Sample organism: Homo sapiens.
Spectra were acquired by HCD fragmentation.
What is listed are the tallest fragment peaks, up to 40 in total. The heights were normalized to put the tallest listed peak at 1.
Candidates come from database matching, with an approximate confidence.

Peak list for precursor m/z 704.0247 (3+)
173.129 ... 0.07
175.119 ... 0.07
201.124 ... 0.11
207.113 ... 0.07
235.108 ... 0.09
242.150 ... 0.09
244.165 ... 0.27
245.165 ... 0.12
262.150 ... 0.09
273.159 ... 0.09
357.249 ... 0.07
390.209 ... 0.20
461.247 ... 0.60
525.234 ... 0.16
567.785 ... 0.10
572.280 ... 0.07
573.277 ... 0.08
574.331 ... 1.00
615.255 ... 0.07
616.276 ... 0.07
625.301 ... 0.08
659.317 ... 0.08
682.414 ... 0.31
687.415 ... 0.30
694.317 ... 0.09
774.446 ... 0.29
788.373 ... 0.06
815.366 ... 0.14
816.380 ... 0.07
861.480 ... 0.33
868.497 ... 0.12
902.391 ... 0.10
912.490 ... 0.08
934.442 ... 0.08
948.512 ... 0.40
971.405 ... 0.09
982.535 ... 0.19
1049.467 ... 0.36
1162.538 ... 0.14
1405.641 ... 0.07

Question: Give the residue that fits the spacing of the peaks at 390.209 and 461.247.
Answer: The step is 71.038; alanine (A) has residue mass 71.037 and matches it.

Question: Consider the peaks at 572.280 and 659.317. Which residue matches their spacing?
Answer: Gap: 87.037 | Match: serine (S) | Residue mass: 87.032

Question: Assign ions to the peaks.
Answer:
internal SI-CO	173.129
y1	175.119
internal SI	201.124
a2	207.113
b2	235.108
y2	262.150
y3	390.209
y4	461.247
b9^2	525.234
b5	572.280
y5	574.331
b11^2	625.301
b6	659.317
y6	687.415
y7	774.446
b7-H2O	788.373
y8	861.480
b8	934.442
y9	948.512
b9	1049.467
b13-H2O	1405.641

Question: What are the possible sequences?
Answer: FSSIHSFQDLSSSILAQSR
Chance of being right: 99%
Other candidates: none close